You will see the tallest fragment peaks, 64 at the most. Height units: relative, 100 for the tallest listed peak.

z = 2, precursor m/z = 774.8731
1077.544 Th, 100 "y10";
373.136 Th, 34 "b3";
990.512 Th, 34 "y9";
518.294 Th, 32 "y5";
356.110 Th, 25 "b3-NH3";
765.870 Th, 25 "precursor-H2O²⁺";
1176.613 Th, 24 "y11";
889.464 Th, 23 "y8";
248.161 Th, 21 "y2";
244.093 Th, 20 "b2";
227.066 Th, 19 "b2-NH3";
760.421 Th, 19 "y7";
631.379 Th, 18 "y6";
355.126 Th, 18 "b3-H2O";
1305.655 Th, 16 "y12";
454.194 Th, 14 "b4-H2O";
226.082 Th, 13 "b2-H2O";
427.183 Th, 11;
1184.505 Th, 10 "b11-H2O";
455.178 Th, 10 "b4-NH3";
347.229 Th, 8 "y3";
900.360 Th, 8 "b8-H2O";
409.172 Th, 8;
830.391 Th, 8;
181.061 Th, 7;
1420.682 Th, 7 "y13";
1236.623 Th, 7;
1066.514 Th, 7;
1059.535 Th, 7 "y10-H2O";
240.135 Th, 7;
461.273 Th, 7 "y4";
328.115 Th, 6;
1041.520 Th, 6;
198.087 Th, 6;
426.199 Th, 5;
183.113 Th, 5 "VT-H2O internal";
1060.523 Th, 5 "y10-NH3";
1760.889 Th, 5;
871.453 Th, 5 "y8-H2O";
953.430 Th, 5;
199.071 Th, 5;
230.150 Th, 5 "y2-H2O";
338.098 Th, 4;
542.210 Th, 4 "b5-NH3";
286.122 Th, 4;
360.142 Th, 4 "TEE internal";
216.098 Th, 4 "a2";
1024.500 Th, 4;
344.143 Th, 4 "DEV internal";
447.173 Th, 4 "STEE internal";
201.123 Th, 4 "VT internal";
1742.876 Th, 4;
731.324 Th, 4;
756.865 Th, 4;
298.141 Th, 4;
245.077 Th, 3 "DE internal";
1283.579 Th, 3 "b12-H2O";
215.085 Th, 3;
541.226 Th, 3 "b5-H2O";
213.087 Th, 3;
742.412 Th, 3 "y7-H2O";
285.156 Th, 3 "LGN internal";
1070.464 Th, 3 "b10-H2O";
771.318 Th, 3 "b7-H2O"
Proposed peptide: QDEVSTEELGNVTK
Confidence: 0.99
Close rivals: none
Mods: none; Chemical formula: C63H105N17O28; Monoisotopic mass: 1547.7315 Da; Error: +0.1 ppm; Intensity explained: 82%; Bonds covered: 12 of 13; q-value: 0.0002; Source protein: UBP3-associated protein BRE5 (BRE5, P53741); Species: Saccharomyces cerevisiae

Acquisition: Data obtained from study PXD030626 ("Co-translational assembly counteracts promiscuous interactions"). The sample was prepared from Saccharomyces cerevisiae. The sample: material: affinity pull-down eluate. Peptides were generated by digestion with trypsin. Instrument = Orbitrap Fusion Lumos. Fragment peaks have been charge-reduced to 1+ wherever their charge could be determined.